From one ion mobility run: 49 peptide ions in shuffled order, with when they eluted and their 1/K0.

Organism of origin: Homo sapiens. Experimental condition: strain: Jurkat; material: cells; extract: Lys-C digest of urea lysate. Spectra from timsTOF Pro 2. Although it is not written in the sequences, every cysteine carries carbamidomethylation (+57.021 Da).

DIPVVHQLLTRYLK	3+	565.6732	42.9	0.820
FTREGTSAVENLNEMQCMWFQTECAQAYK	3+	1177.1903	41.3	1.019
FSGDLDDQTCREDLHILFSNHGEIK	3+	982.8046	34.5	1.131
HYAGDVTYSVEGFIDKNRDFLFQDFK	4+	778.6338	45.1	1.006
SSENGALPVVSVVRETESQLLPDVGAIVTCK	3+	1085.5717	52.7	1.110
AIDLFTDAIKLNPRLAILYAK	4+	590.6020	45.7	0.919
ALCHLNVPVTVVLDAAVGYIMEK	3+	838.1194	55.1	0.971
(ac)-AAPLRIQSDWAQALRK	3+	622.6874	37.5	0.883
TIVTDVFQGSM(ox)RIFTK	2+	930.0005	40.3	1.189
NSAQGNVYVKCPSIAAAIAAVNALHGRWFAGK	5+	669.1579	45.4	0.926
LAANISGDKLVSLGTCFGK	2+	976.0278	35.5	1.236
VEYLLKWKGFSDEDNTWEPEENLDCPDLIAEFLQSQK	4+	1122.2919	49.7	0.965
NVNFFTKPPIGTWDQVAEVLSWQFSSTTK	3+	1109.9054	54.5	1.132
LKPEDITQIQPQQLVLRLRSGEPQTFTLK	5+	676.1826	41.4	0.896
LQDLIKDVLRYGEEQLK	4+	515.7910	43.6	0.806
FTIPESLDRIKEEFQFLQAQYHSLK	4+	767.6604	48.3	0.983
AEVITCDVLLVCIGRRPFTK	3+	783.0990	38.2	0.973
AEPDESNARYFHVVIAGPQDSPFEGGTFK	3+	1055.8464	37.1	0.971
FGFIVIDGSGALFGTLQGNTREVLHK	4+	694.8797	45.7	0.946
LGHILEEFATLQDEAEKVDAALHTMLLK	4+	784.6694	54.5	1.000
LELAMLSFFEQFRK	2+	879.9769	49.9	1.152
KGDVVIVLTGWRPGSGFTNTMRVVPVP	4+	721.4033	43.4	1.009
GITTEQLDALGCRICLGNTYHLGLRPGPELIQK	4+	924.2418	39.3	0.985
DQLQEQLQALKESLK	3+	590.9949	39.3	0.867
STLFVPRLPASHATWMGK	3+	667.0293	34.6	0.905
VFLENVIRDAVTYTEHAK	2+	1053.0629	44.1	1.246
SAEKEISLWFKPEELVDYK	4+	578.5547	40.3	0.827
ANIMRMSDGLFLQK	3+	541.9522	35.3	0.822
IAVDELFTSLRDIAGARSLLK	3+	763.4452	48.5	1.027
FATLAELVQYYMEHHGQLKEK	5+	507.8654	44.1	0.819
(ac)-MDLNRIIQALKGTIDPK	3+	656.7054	54.1	0.914
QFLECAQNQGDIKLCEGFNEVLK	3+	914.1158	38.0	0.970
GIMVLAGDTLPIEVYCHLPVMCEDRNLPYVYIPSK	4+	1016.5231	49.3	1.083
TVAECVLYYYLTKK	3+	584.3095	40.9	0.823
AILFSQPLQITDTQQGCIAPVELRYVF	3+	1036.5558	52.0	1.076
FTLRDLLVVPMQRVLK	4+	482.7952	46.4	0.807
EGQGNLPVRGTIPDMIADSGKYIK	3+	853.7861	36.7	1.105
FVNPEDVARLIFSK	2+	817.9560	47.7	1.099
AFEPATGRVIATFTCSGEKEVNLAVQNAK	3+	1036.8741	39.4	1.169
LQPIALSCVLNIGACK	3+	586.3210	44.0	0.893
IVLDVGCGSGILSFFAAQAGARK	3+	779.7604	47.7	1.058
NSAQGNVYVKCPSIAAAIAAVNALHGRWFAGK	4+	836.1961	45.4	1.062
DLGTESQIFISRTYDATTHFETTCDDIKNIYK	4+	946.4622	43.0	0.975
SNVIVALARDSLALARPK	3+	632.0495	41.0	0.924
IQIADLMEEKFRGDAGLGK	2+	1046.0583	37.2	1.262
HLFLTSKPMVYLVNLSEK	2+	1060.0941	39.3	1.227
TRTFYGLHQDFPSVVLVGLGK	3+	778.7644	40.0	0.956
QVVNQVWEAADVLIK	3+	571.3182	45.2	0.841
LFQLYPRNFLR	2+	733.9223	38.2	1.062